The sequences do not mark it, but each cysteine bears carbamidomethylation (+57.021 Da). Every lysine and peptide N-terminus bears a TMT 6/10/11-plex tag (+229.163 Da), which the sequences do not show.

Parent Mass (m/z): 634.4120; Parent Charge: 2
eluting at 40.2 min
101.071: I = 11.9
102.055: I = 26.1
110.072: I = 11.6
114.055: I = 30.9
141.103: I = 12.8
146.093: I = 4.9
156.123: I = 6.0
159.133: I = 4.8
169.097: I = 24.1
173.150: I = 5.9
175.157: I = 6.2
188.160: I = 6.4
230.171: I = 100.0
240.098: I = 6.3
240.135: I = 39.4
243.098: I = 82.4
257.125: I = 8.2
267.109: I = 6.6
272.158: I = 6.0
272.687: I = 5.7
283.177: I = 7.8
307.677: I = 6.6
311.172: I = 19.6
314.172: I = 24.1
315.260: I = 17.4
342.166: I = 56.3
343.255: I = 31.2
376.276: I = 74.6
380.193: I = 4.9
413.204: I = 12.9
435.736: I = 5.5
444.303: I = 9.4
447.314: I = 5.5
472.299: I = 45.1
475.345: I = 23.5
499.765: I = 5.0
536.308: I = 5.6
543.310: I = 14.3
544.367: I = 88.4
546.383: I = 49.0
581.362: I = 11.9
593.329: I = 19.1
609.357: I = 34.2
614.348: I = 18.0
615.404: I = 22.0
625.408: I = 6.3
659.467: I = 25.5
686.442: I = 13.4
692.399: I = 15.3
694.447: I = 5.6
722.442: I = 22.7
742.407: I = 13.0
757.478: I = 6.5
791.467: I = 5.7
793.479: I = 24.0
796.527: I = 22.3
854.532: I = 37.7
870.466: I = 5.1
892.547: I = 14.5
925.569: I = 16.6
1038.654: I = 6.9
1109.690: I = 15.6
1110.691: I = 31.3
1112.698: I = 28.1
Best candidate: LEHLAVK (0.99)
Mods: only the fixed ones
Calculated mass: 1266.8066 Da
Mass error: +2.3 ppm
Intensity explained: 43%
Bonds covered: 6 of 6
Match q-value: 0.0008
Source protein: Actinin alpha 4 (ACTN4, A0A669F440)
Location: 399-405
Taxon: Oreochromis niloticus
Observed mass: 1266.809 Da
Order not shown by the fragments: none
Fragment ions: cleaved tag = 230.171, y1 = 376.276, y3 = 546.383, b2 = 472.299, b3 = 609.357, b1 = 343.255, E immonium = 102.055, y4 = 659.467, b5 = 793.479, y2 = 475.345, b4 = 722.442, y5 = 796.527, a1 = 315.260, y6 = 925.569, b6 = 892.547, a3 = 581.362, H immonium = 110.072, a2 = 444.303, p-18(2+) = 625.408, a4 = 694.447, int(EHL) = 380.193
Apparently also in the isolation window: NQAAQQQLVVGCK, charge 3, m/z 634.69; its peaks: y2 = 536.308, b3 = 543.310, y3 = 593.329, b4 = 614.348, y4 = 692.399, b5 = 742.407, y5 = 791.467, b6 = 870.466

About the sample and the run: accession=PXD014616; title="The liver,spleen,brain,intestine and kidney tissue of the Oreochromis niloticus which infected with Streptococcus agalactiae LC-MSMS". Taxon: Oreochromis niloticus niloticus. Conditions of this sample: fraction: 5. The sample was digested using trypsin. Fragmentation by HCD; spectra measured on Q Exactive.